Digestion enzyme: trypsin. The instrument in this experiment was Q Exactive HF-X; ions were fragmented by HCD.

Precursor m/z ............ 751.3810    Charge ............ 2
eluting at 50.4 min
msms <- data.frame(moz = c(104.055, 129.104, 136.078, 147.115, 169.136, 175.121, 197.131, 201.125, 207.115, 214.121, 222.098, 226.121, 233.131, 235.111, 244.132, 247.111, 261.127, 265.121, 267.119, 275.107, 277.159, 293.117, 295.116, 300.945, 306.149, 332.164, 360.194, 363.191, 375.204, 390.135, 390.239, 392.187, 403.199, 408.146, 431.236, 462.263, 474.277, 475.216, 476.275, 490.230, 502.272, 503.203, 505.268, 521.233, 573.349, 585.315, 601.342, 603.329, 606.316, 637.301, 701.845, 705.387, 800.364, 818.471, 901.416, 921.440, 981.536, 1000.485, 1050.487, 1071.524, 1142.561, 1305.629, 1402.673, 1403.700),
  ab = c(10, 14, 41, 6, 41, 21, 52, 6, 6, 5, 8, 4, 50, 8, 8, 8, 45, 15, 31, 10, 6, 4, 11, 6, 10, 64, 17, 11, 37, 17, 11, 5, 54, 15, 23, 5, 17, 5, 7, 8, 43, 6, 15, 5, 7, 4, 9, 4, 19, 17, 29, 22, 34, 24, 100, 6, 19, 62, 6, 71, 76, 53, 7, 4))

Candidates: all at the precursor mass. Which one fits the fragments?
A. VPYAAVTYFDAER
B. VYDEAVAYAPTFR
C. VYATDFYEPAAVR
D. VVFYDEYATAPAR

Final answer: A, VPYAAVTYFDAER. The number of matched b and y ions is 17 for A, 3 for B, 3 for C and 4 for D.

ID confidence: 99%
Peaks accounted for: {"immonium Y": 136.078, "a2": 169.136, "y1": 175.121, "b2": 197.131, "int. VT": 201.125, "int. YA-CO": 207.115, "int. PY-CO": 233.131, "int. YA": 235.111, "int. TY-H2O": 247.111, "int. PY": 261.127, "int. TY": 265.121, "int. YAA": 306.149, "int. PYA": 332.164, "b3": 360.194, "y3": 375.204, "b4": 431.236, "a5": 474.277, "y4": 490.230, "b5": 502.272, "a6": 573.349, "b6": 601.342, "y5": 637.301, "y12²⁺": 701.845, "y6": 800.364, "y7": 901.416, "y8": 1000.485, "y9": 1071.524, "y10": 1142.561, "y11": 1305.629, "y12": 1402.673}